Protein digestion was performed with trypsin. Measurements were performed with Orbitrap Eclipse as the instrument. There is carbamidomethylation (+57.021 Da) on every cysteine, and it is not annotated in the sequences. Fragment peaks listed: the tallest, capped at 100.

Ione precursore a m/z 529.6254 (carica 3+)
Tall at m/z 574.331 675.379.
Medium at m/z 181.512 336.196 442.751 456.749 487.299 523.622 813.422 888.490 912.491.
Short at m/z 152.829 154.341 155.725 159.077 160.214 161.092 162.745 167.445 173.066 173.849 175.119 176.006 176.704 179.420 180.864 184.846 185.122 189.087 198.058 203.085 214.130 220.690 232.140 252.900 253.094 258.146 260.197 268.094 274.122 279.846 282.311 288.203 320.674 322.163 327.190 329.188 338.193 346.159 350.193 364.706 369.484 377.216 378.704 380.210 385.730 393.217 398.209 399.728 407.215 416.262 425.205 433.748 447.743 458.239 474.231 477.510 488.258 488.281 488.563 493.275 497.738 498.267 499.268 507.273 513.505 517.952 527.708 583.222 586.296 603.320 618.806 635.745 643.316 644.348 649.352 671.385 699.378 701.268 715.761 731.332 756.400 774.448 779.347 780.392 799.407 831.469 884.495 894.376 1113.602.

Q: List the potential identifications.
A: GRKDEIGGVTSAQLR, 0.99

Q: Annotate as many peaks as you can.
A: 159.077 (internal-SA); 161.092 (internal-TS-CO); 175.119 (y1); 189.087 (internal-TS); 214.130 (b2); 258.146 (internal-GVT); 288.203 (y2); 329.188 (y6-H2O²⁺); 338.193 (y6²⁺); 350.193 (b6²⁺); 378.704 (b7²⁺); 398.209 (b8-H2O²⁺); 407.215 (b8²⁺); 416.262 (y3); 447.743 (b9-H2O²⁺); 456.749 (b9²⁺); 487.299 (y4); 498.267 (b10-H2O²⁺); 507.273 (b10²⁺); 523.622 (precursor-H2O³⁺); 574.331 (y5); 586.296 (b5); 671.385 (a6); 675.379 (y6); 699.378 (b6); 756.400 (b7); 774.448 (y7); 813.422 (b8); 831.469 (y8); 884.495 (a9); 888.490 (y9); 912.491 (b9)